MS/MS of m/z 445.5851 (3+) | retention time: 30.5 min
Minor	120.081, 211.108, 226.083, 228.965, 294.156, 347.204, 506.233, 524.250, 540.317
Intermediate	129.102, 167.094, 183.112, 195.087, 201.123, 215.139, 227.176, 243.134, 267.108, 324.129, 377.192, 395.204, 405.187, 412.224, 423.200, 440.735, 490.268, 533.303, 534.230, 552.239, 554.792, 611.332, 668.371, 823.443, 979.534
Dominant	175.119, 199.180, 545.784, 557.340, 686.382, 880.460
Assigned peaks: 167.094 = internal GH-CO, 175.119 = y1, 195.087 = internal GH, 199.180 = a2, 215.139 = internal TI, 227.176 = b2, 243.134 = internal IE, 267.108 = internal HE, 294.156 = internal VGH, 324.129 = internal GHE, 412.224 = y7++, 423.200 = internal EVGH, 440.735 = y8++, 490.268 = y9++, 540.317 = y5-NH3, 545.784 = y10-H2O++, 554.792 = y10++, 557.340 = y5, 611.332 = y11++, 668.371 = y6-H2O, 686.382 = y6, 823.443 = y7, 880.460 = y8, 979.534 = y9
Likeliest peptide: LIEVGHEPATIR
Assignment confidence: very high
Elemental formula: C59H99N17O18; Cleavages seen: 8 of 11; Neutral mass: 1333.733 Da; Residues whose order the peaks leave open: P8-I11

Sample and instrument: Sample details: organism: Metallosphaera javensis; material: whole cells; treatment: none (host monoculture). The sample was digested using trypsin. Peptides were fragmented with HCD and the spectra were recorded on Orbitrap Exploris 480.